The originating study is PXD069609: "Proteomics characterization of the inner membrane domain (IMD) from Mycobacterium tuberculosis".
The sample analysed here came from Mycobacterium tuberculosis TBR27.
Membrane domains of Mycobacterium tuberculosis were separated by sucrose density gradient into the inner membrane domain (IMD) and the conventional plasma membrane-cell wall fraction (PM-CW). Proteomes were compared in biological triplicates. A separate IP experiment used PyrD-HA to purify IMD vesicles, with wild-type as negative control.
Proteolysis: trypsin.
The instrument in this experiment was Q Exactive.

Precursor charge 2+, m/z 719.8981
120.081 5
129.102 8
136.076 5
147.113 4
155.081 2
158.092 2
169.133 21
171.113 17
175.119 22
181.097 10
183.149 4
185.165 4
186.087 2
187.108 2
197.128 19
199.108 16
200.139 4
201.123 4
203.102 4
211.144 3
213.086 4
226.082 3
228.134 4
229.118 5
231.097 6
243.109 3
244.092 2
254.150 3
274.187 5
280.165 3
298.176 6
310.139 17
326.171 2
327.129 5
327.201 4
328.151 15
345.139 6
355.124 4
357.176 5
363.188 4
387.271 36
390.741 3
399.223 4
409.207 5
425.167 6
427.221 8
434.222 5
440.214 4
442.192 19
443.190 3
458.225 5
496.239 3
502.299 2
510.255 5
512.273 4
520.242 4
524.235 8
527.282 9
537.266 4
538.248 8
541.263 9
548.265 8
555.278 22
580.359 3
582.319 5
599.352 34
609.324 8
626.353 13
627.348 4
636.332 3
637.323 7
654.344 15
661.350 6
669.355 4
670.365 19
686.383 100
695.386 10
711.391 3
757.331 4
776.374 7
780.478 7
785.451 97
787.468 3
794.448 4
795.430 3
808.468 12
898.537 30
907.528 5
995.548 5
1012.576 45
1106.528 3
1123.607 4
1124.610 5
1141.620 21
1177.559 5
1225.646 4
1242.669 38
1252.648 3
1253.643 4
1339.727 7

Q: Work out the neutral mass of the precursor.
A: Neutral mass = 2 × (m/z − 1.00728) = 1437.782 Da.

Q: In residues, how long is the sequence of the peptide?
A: Residue count: 13.

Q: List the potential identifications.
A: {"VPTENLVSPDLVR": "confident"}

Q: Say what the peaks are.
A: 158.092 y1-NH3, 169.133 a2, 171.113 internal PT-CO, 175.119 y1, 181.097 internal PT-H2O, 187.108 internal VS, 197.128 b2, 199.108 internal PT, 200.139 internal NL-CO, 203.102 internal TE-CO, 213.086 internal PD, 226.082 internal EN-H2O, 228.134 internal NL, 231.097 internal TE, 244.092 internal EN, 274.187 y2, 280.165 b3-H2O, 298.176 b3, 310.139 internal PTE-H2O, 326.171 internal PDL, 327.129 internal TEN-H2O, 327.201 internal NLV, 328.151 internal PTE, 345.139 internal TEN, 357.176 internal ENL, 387.271 y3, 399.223 a4, 409.207 b4-H2O, 427.221 b4, 442.192 internal PTEN, 443.190 internal PTEN M+1, 458.225 internal TENL, 502.299 y4, 524.235 b5-NH3, 541.263 b5, 555.278 internal PTENL, 582.319 y5-NH3, 599.352 y5, 626.353 a6, 627.348 a6 M+1, 636.332 b6-H2O, 637.323 b6-NH3, 654.344 b6, 669.355 y6-NH3, 670.365 y12 2+, 686.383 y6, 711.391 parent-NH3 2+, 785.451 y7, 898.537 y8, 995.548 y9-NH3, 1012.576 y9, 1123.607 y10-H2O, 1124.610 y10-H2O M+1, 1141.620 y10, 1225.646 y11-NH3, 1242.669 y11, 1339.727 y12
Another precursor seems to contribute: IDGRPVGIVANQPTHFAGC(+57.02)LDINASEK (4+), giving 147.113 y1, 229.118 b2, 363.188 y3, 434.222 y4, 548.265 y5, 661.350 y6, 695.386 b7, 776.374 y7, 808.468 b8, 907.528 b9, 1106.528 y10, 1177.559 y11